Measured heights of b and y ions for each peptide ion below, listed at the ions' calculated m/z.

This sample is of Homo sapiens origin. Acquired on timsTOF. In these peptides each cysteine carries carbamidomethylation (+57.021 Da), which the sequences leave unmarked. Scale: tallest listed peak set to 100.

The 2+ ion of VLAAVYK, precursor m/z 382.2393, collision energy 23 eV
664.40 = 76 "y6"
551.32 = 91 "y5"
480.28 = 40 "y4"
409.24 = 60 "y3"
355.23 = 50 "b4"
310.18 = 100 "y2"
284.20 = 51 "b3"

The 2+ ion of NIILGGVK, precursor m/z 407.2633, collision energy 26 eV
699.48 = 24 "y7"
586.39 = 100 "y6"
473.31 = 81 "y5"
360.22 = 35 "y4"
341.22 = 11 "b3"
303.20 = 53 "y3"
228.13 = 32 "b2"

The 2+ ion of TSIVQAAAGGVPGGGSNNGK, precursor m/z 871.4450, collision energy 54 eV
1440.72 = 14 "y17"
1424.71 = 18 "b17"
1341.65 = 16 "y16"
1213.59 = 18 "y15"
1142.55 = 23 "y14"
1071.52 = 35 "y13"
1000.48 = 37 "y12"
955.52 = 13 "b11"
943.46 = 21 "y11"
886.44 = 34 "y10"
856.45 = 10 "b10"
799.43 = 14 "b9"
787.37 = 100 "y9"
690.32 = 46 "y8"
671.37 = 26 "b7"
633.30 = 28 "y7"
600.34 = 19 "b6"
576.27 = 23 "y6"
529.30 = 9 "b5"
519.25 = 23 "y5"
432.22 = 15 "y4"
401.24 = 24 "b4"
302.17 = 33 "b3"
204.13 = 31 "y2"

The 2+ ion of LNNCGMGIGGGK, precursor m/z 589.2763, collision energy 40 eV
950.42 = 63 "y10"
836.38 = 43 "y9"
676.34 = 56 "y8"
619.32 = 53 "y7"
488.28 = 86 "y6"
431.26 = 51 "y5"
318.18 = 100 "y4"
261.16 = 96 "y3"

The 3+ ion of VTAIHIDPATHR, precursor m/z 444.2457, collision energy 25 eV
946.49 = 4 "y8"
809.43 = 20 "y7"
750.41 = 34 "b7"
696.34 = 19 "y6"
616.33 = 40 "y11^2"
581.32 = 100 "y5"
565.81 = 3 "y10^2"
530.29 = 29 "y9^2"
484.26 = 20 "y4"
473.75 = 34 "y8^2"
424.24 = 13 "b8^2"
413.23 = 24 "y3"
312.18 = 55 "y2"
272.16 = 28 "b3"

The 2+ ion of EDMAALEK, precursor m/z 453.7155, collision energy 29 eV
777.38 = 15 "y7"
662.35 = 53 "y6"
531.31 = 40 "y5"
460.28 = 61 "y4"
389.24 = 40 "y3"
276.16 = 100 "y2"
245.08 = 48 "b2"

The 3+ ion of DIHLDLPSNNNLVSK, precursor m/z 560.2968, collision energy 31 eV
875.46 = 47 "y8"
788.43 = 56 "y7"
707.37 = 49 "b6"
674.38 = 22 "y6"
657.36 = 44 "y12^2"
594.29 = 70 "b5"
560.28 = 56 "b10^2"
479.26 = 100 "b4"
446.30 = 20 "y4"
366.18 = 89 "b3"
333.21 = 56 "y3"
234.14 = 44 "y2"

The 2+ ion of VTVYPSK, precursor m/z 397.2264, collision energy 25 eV
694.38 = 87 "y6"
593.33 = 21 "y5"
494.26 = 100 "y4"
331.20 = 73 "y3"
234.14 = 84 "y2"

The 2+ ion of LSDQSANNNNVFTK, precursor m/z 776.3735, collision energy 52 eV
1438.66 = 51 "y13"
1351.62 = 43 "y12"
1021.51 = 29 "y9"
950.47 = 31 "y8"
836.43 = 32 "y7"
830.36 = 36 "b8"
722.38 = 73 "y6"
716.32 = 28 "b7"
608.34 = 45 "y5"
494.30 = 65 "y4"
444.21 = 48 "b4"
395.23 = 64 "y3"
316.15 = 69 "b3"
248.16 = 100 "y2"

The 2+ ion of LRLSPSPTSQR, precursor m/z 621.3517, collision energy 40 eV
1067.58 = 41 "b10"
972.51 = 52 "y9"
939.53 = 25 "b9"
859.43 = 69 "y8"
852.49 = 45 "b8"
772.39 = 100 "y7"
675.34 = 50 "y6"
654.39 = 66 "b6"
588.31 = 72 "y5"
491.26 = 46 "y4"
470.31 = 58 "b4"
390.21 = 50 "y3"
383.28 = 74 "b3"
303.18 = 34 "y2"
270.19 = 50 "b2"